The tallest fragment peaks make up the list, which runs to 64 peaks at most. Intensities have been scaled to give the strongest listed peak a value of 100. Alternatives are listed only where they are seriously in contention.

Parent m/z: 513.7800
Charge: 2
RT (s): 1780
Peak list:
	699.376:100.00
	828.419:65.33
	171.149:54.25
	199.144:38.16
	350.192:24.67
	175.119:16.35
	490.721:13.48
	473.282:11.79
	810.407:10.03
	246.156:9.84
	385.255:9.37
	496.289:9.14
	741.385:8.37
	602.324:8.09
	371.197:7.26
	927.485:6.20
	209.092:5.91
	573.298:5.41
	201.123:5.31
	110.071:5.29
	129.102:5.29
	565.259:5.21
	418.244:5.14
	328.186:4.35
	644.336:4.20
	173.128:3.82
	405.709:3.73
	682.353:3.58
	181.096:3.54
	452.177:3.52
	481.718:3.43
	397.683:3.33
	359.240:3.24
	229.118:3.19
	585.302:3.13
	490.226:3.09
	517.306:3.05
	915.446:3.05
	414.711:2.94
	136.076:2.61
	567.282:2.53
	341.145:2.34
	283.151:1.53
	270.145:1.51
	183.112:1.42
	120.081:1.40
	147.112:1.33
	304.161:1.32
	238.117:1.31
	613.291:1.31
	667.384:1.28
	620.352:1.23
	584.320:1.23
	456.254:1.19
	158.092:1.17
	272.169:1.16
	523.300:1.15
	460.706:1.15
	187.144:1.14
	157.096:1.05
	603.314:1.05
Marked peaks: y6+ = 699.376 | y7+ = 828.419 | a2+ = 171.149 | b2+ = 199.144 | y6++ = 350.192 | y1+ = 175.119 | y4+ = 473.282 | y7-H2O+ = 810.407 | y2+ = 246.156 | y5+ = 602.324 | y8+ = 927.485 | internal VE-CO = 201.123 | b3+ = 328.186 | y7-H2O++ = 405.709 | y6-NH3+ = 682.353 | y3+ = 359.240 | internal VE = 229.118 | y5-NH3+ = 585.302 | y7++ = 414.711 | internal PEN = 341.145 | y5-H2O+ = 584.320 | y4-NH3+ = 456.254 | y1-NH3+ = 158.092
Peptide call: VVEPENLAR, high, 99%
Monoisotopic mass: 1025.5506 Da | Precursor error: -5.0 ppm | Explained intensity: 74% | Bond coverage: 8 of 8 | Species: Homo sapiens | Order taken from the database: none

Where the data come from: The sample material stems from Homo sapiens. Fragmentation technique: HCD.